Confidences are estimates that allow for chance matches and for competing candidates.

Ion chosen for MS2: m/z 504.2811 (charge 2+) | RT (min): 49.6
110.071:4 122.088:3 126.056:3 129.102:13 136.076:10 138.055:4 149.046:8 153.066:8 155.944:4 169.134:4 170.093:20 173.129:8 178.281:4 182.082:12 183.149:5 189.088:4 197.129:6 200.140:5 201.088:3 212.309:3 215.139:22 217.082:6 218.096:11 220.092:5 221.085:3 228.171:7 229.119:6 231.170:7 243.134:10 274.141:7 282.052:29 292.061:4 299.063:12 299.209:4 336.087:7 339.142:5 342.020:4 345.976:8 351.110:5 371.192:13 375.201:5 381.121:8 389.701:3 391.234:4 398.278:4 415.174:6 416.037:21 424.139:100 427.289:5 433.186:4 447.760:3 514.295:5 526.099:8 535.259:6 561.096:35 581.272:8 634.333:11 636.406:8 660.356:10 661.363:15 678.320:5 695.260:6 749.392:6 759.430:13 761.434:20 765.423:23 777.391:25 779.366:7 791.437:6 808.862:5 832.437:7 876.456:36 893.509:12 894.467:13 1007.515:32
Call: IESNHPVVI (secure, 99%)
Calculated monoisotopic mass: 1006.5447 Da
Intensity explained: 23%
Bond coverage: 6 of 8
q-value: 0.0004
Source protein: Ran-binding protein 6 (RANBP6, O60518)
Organism: Homo sapiens
Observed mass: 1006.548 Da
Assignments: 110.07 = imm(H), 215.14 = a2, 231.17 = y2, 243.13 = b2, 339.14 = internal SNH, 427.29 = y4, 581.27 = b5, 661.36 = y6-NH3, 678.32 = b6, 749.39 = a7, 765.42 = y7, 777.39 = b7, 876.46 = b8, 894.47 = y8

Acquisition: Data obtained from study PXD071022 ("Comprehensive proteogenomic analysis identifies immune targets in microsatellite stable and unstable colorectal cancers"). Sample origin: Homo sapiens. Recorded for this sample: material: primary tumor tissue (large intestine); clinical group: mucinous adenocarcinoma; extract: HLA class I peptides (W6/32 immunoprecipitation). Measurement was carried out with no protease digestion. MS/MS acquired on Orbitrap Ascend.